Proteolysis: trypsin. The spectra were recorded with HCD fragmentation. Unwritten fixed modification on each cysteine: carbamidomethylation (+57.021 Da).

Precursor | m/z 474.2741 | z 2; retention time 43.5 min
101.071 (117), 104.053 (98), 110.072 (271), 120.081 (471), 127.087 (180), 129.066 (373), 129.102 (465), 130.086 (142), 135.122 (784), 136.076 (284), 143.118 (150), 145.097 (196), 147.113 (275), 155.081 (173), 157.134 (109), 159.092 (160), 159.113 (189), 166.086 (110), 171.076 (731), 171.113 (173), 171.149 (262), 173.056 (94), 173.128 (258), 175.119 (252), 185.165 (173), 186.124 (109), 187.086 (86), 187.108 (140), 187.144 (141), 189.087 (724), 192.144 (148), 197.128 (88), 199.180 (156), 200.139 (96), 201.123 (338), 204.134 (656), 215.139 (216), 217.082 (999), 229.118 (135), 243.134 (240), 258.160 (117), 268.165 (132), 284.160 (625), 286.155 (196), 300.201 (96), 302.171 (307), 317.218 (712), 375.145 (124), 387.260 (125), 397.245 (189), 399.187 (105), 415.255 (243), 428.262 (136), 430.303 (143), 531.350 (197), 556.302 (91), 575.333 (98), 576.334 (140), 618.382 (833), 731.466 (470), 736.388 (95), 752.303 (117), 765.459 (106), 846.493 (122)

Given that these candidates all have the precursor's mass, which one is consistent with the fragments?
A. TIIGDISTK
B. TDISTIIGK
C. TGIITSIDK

Answer: B
For the b and y ions, the match counts are 3 for A, 9 for B and 2 for C.

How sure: almost certain
Matched peaks: 129.102 y(1)-H2O, 130.086 y(1)-NH3, 147.113 y(1), 186.124 y(2)-H2O, 187.108 y(2)-NH3, 189.087 a(2), 204.134 y(2), 217.082 b(2), 302.171 a(3), 317.218 y(3), 399.187 b(4)-H2O, 415.255 internal-ISTI, 430.303 y(4), 531.350 y(5), 618.382 y(6), 731.466 y(7), 846.493 y(8)